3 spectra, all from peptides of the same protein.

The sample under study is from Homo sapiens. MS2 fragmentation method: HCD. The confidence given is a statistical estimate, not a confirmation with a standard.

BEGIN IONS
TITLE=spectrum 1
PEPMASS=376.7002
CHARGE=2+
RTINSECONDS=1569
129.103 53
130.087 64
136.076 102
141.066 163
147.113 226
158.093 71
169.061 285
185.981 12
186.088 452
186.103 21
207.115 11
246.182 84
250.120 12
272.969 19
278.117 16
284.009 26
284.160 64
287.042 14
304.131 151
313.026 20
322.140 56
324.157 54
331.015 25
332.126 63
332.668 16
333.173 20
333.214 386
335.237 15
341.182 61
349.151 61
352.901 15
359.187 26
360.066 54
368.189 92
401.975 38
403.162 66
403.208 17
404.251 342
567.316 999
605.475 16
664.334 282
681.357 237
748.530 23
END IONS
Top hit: ANYASVK
Conf.: almost certain
Labelled peaks: 147.113 -> y1 +K; 246.182 -> y2 +V; 333.214 -> y3 +S; 404.251 -> y4 +A; 567.316 -> y5 +Y; 284.160 -> y5²⁺; 681.357 -> y6 +N; 341.182 -> y6²⁺; 186.088 -> b2 +AN; 349.151 -> b3 +Y; 129.103 -> y1-H2O; 130.087 -> y1-NH3; 664.334 -> y6-NH3; 332.668 -> y6-NH3²⁺; 169.061 -> b2-NH3; 332.126 -> b3-NH3; 403.162 -> b4-NH3; 158.093 -> a2; 368.189 -> prec-NH3²⁺; 304.131 -> internal YAS-H2O; 322.140 -> internal YAS; 136.076 -> imm. Y

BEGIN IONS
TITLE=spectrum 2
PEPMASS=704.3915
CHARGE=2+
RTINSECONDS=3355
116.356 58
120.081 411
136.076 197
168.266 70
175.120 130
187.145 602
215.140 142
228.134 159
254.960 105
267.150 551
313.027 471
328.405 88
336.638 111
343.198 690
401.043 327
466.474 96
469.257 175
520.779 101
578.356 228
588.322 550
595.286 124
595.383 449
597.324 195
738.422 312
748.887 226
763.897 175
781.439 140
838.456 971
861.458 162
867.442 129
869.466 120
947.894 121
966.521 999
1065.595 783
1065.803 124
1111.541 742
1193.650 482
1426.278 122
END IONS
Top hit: TIQVQGQALFFR
Conf.: almost certain
Labelled peaks: 175.120 -> y1 +R; 469.257 -> y3 +FF; 781.439 -> y6 +QAL; 838.456 -> y7 +G; 966.521 -> y8 +Q; 1065.595 -> y9 +V; 1193.650 -> y10 +Q; 597.324 -> y10²⁺; 215.140 -> b2 +TI; 343.198 -> b3 +Q; 187.145 -> a2; 228.134 -> internal QV; 120.081 -> imm. F

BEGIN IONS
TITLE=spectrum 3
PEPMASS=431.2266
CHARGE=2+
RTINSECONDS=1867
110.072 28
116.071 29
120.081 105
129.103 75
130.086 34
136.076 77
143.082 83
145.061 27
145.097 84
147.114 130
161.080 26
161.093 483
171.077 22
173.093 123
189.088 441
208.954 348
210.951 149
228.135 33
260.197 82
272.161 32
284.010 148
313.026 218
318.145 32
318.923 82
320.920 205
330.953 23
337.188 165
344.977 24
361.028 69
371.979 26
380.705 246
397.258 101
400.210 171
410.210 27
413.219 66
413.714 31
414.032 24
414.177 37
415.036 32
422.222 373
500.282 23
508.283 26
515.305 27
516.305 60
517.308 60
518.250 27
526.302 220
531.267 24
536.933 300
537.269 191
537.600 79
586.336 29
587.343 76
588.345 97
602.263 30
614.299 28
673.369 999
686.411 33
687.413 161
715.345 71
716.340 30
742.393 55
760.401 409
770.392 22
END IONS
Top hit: TSFEHLK
Conf.: almost certain
Labelled peaks: 147.114 -> y1 +K; 260.197 -> y2 +L; 397.258 -> y3 +H; 526.302 -> y4 +E; 673.369 -> y5 +F; 337.188 -> y5²⁺; 760.401 -> y6 +S; 380.705 -> y6²⁺; 189.088 -> b2 +TS; 602.263 -> b5 +FEH; 715.345 -> b6 +L; 129.103 -> y1-H2O; 130.086 -> y1-NH3; 742.393 -> y6-H2O; 171.077 -> b2-H2O; 318.145 -> b3-H2O; 161.093 -> a2; 422.222 -> prec-H2O²⁺; 414.177 -> internal FEH; 110.072 -> imm. H; 120.081 -> imm. F

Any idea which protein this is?
Putative protein-lysine deacylase ABHD14B (ABHD14B, Q96IU4).

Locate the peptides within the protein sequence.
TIQVQGQALFFR (11-22), ANYASVK (145-151), TSFEHLK (167-173).

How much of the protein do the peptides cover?
26 of 210 residues (12%).